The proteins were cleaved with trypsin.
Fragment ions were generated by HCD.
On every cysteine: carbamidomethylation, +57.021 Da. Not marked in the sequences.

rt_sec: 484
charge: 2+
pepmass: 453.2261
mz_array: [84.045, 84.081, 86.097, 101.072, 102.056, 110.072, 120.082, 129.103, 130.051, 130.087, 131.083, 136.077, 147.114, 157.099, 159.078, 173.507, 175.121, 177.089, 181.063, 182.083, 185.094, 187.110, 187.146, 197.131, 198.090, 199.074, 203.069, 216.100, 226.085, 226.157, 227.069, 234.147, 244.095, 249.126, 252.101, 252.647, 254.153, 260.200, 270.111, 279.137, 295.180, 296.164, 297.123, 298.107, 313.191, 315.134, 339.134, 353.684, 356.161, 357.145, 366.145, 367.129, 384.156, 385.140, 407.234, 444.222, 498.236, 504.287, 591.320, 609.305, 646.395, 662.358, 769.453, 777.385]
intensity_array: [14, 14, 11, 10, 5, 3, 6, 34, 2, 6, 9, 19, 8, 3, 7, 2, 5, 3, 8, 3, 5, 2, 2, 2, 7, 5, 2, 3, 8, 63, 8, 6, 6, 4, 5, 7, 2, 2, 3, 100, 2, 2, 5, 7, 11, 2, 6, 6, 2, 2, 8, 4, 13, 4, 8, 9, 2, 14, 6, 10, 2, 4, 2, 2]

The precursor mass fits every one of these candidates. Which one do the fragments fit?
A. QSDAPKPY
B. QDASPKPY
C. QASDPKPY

Candidate B, QDASPKPY.

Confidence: 99%
Identified fragments: immonium Q-NH3 84.05 | immonium K-NH3 84.08 | a1 101.07 | int. AS-CO 131.08 | immonium Y 136.08 | int. SP-CO 157.10 | int. AS 159.08 | y1 182.08 | int. SP 185.09 | a2 216.10 | b2-H2O 226.09 | int. PK 226.16 | b2-NH3 227.07 | b2 244.10 | y4 2+ 252.65 | y2 279.14 | int. SPK-H2O 295.18 | y5 2+ 296.16 | b3-H2O 297.12 | b3-NH3 298.11 | int. SPK 313.19 | b3 315.13 | b7-H2O 2+ 353.68 | b4-H2O 384.16 | b4-NH3 385.14 | y3 407.23 | parent-H2O 2+ 444.22 | y4 504.29 | y5 591.32 | b6-H2O 609.31 | y6 662.36 | y7 777.39